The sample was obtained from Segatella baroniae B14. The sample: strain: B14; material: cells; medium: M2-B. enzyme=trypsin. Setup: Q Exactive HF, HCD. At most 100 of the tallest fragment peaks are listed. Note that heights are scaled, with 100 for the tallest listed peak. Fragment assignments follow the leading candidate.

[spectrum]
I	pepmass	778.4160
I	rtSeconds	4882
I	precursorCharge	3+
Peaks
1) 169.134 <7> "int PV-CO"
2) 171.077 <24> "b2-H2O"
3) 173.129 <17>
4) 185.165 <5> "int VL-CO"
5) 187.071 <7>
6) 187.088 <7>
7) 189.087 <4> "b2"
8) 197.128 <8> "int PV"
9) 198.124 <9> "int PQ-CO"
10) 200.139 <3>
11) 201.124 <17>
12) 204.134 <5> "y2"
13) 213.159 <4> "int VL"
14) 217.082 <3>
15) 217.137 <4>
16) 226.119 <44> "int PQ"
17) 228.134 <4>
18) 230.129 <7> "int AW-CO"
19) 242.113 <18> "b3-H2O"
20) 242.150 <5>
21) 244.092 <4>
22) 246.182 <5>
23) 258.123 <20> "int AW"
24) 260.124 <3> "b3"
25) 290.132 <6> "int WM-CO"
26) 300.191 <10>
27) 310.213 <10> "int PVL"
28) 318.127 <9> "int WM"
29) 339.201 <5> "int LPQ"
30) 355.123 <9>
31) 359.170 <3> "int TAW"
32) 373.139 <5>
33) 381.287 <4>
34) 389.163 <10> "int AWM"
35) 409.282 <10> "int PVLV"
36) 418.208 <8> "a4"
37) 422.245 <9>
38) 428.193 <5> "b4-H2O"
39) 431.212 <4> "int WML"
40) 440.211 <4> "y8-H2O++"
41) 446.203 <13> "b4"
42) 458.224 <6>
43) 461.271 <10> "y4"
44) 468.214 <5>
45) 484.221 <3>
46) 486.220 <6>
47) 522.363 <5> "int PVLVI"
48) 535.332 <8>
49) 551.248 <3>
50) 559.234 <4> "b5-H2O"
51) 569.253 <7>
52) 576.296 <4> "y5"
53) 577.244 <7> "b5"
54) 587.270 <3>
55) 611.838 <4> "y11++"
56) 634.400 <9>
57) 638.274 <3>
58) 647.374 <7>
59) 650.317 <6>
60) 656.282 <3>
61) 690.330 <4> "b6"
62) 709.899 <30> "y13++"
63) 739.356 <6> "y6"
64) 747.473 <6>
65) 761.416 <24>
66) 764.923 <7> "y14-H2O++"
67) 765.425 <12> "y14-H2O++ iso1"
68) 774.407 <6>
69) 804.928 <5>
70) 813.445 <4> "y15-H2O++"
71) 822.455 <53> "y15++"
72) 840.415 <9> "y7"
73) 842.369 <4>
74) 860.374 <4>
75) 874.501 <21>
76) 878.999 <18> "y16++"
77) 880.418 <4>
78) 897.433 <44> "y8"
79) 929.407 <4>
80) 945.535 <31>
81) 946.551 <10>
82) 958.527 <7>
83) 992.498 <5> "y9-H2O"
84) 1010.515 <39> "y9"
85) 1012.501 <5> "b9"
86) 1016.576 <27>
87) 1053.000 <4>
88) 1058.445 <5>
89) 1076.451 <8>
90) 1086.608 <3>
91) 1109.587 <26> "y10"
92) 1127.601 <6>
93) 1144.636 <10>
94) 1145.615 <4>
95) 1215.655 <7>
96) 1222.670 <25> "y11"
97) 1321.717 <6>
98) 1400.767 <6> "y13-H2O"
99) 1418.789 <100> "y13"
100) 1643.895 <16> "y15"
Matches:
  STAWMLPQPVLVIGTYDKEGK (fairly confident)
Bonds covered: 16 of 20
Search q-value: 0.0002
Source protein: Putative flavin reductase domain protein (PBR_1279, D8DTM8)
Protein's organism: Segatella baroniae
Neutral mass: 2332.226 Da
Order not shown by the fragments: S1-T2, P7-Q8, K18-E19, G20-K21
Likely also present: EGGEITSWSELQAALNNSSIVK, charge 3, m/z 778.39; its peaks: b2 187.071, b3 244.092, y2 246.182, b5 486.220, b6 587.270, y6 647.374, y7 761.416, b8 860.374, y8 874.501, y9 945.535, y10 1016.576, b10 1076.451, y11 1144.636